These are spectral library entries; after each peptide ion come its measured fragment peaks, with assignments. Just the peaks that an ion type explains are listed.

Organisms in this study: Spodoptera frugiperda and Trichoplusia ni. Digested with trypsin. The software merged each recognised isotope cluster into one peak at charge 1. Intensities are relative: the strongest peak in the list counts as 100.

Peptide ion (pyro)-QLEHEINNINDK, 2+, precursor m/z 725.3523
620.267 100 "b5+"
110.072 94 "imm H"
491.225 77 "b4+"
961.436 72 "b8+"
376.183 66 "y3+"
262.140 63 "y2+"
129.102 59 "y1-H2O+"
147.113 58 "y1+"
463.230 48 "a4+"
733.351 44 "b6+"
847.396 43 "b7+"
130.086 35 "y1-NH3+"
228.134 33 "internal IN"
1096.540 31 "y9+"
359.155 29 "y3-NH3+"
717.351 29 "y6+"
830.436 28 "y7+"
592.272 25 "a5+"
267.109 24 "internal EH"
959.478 24 "y8+"
705.358 19 "a6+"
1074.521 18 "b9+"
197.128 14 "a2+"
944.414 12 "b8-NH3+"
249.098 12 "internal EH-H2O"
244.130 11 "y2-H2O+"
229.093 11 "internal NN"
489.268 11 "y4+"
Reliability: high

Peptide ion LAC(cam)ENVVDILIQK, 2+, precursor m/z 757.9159
133.043 100 "imm C(cam)"
828.518 57 "y7+"
258.145 55 "y2-NH3+"
275.171 50 "y2+"
388.255 42 "y3+"
290.081 42 "internal C(cam)E"
404.123 41 "internal C(cam)EN"
157.134 39 "a2+"
501.340 37 "y4+"
147.113 35 "y1+"
729.452 33 "y6+"
257.161 32 "y2-H2O+"
129.102 28 "y1-H2O+"
345.159 28 "b3+"
185.129 26 "b2+"
614.425 25 "y5+"
441.271 25 "internal VDIL"
328.186 22 "internal VDI"
262.086 22 "internal C(cam)E-CO"
1041.630 21 "y9+"
342.202 20 "internal DIL"
130.086 19 "y1-NH3+"
242.150 17 "internal IQ"
503.193 16 "internal C(cam)ENV"
927.589 15 "y8+"
232.075 15 "internal AC(cam)"
201.123 15 "internal DI-CO"
1170.675 13 "y10+"
229.118 12 "internal DI"
227.175 12 "internal IL"
474.199 11 "b4+"
Reliability: high

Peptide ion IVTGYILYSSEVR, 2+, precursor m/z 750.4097
185.165 100 "a2+"
853.441 99 "y7+"
1287.658 98 "y11+"
223.108 84 "internal YS-CO"
136.076 83 "imm Y"
251.103 69 "internal YS"
740.357 67 "y6+"
966.526 66 "y8+"
322.139 51 "internal TGY"
213.160 50 "b2+"
175.119 41 "y1+"
1186.610 38 "y10+"
274.187 34 "y2+"
577.294 27 "y5+"
435.225 22 "internal TGYI"
201.123 22 "internal VT"
1129.591 19 "y9+"
229.117 12 "internal EV"
Reliability: high

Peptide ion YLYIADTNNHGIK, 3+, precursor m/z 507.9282
136.076 100 "imm Y"
249.160 58 "a2+"
969.474 16 "y9+"
277.155 16 "b2+"
110.072 15 "imm H"
783.410 7 "y7+"
898.437 7 "y8+"
147.113 6 "y1+"
129.102 6 "y1-H2O+"
130.086 4 "y1-NH3+"
952.452 4 "y9-NH3+"
454.277 3 "y4+"
317.218 3 "y3+"
157.134 3 "internal IA-CO"
1082.559 3 "y10+"
682.369 2 "y6+"
185.129 2 "internal IA"
568.320 2 "y5+"
Reliability: high